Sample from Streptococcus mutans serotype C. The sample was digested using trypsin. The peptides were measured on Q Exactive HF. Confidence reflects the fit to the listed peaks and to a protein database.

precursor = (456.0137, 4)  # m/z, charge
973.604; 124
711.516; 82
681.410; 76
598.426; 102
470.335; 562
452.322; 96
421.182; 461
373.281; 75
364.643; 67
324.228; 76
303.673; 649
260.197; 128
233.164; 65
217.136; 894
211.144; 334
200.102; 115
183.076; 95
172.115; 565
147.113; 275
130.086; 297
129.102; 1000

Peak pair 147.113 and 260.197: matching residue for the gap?
The gap is 113.084, which matches leucine or isoleucine (L/I), residue mass 113.084.

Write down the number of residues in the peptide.
A total of 15 residues.

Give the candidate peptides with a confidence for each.
MIAQEFKDFLKPLLK
Certainty: confident, 99%
Could also be: none close

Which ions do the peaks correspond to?
y1-H2O 129.10, a2 217.14, y4 470.34, PL internal 211.14, y1-NH3 130.09, y1 147.11, y2 260.20, y8 973.60, AQ internal 200.10, y5 598.43, y4-H2O 452.32, y6 711.52, PLL internal 324.23, y3 373.28